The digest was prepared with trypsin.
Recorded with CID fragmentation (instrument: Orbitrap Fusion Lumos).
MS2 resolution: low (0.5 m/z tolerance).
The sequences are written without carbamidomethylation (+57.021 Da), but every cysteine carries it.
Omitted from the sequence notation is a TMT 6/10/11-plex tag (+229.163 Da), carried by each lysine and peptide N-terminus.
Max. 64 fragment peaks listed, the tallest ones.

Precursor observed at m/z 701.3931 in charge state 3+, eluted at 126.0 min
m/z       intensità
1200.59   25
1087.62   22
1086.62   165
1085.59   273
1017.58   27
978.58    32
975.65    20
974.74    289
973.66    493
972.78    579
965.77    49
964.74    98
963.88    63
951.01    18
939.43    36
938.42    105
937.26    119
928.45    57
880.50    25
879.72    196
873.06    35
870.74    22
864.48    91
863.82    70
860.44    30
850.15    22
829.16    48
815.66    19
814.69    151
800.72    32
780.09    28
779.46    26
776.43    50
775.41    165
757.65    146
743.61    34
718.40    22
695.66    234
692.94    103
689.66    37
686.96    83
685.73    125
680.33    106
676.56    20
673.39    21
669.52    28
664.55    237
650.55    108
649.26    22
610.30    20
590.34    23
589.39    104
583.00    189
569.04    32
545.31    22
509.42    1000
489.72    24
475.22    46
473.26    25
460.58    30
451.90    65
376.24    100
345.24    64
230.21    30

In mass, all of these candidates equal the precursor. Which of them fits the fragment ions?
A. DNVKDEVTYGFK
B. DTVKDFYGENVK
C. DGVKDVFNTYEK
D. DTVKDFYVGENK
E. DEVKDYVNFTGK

Which one? B, DTVKDFYGENVK.

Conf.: confident, 99%
Labelled peaks:
376.24	y1
475.22	y2
589.39	y3
718.40	y4
775.41	y5
1085.59	y7
1200.59	y8
779.46	y9++
829.16	y10++
879.72	y11++
345.24	b1
545.31	b3
451.90	b4++
1017.58	b5
509.42	b5++
583.00	b6++
664.55	b7++
692.94	b8++
757.65	b9++
814.69	b10++
695.66	precursor-H2O+++
590.34	y3 iso1
776.43	y5 iso1
1086.62	y7 iso1